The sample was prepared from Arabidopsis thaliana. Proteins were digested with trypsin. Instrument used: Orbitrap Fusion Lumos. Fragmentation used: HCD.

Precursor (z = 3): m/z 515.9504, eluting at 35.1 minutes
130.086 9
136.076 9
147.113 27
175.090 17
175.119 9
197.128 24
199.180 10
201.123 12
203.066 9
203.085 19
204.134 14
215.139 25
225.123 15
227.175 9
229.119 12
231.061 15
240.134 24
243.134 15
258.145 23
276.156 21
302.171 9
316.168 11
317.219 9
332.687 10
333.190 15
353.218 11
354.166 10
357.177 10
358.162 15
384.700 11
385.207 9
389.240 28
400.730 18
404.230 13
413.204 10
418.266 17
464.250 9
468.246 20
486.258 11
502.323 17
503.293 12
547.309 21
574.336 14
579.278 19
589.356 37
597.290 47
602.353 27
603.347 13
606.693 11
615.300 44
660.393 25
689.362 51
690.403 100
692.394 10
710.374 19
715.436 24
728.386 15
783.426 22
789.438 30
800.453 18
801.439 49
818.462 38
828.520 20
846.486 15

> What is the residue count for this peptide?
Number of residues: 13.

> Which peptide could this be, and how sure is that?
EKLDEIQTSLLEK, secure

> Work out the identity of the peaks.
y6 690.403; y7-NH3 801.439; b5-H2O 597.290; b5 615.300; y7 818.462; y5 589.356; y3 389.240; y1 147.113; int(EI-CO) 215.139; b2-H2O 240.134; b2 258.145; y2 276.156; b4-H2O 468.246; b6-H2O 710.374; y7-H2O++ 400.730; y7-H2O 800.453; y4 502.323; b6 728.386; int(EI-H2O) 225.123; int(EI) 243.134; int(LDE) 358.162; int(SL) 201.123; int(LD) 229.119; b3-H2O 353.218; b4 486.258; int(LL-CO) 199.180; int(LL) 227.175; int(TSL) 302.171; y1-NH3 130.086

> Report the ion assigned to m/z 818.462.
What appears at m/z 818.462 is y7, namely the last 7 residues (QTSLLEK), charge 1+.

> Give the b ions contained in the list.
b2, b4, b5 and b6.

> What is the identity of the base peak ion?
The peak at m/z 690.403 is the ion y6, which here means the last 6 residues (TSLLEK), charge 1+.

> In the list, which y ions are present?
y1, y2, y3, y4, y5, y6 and y7.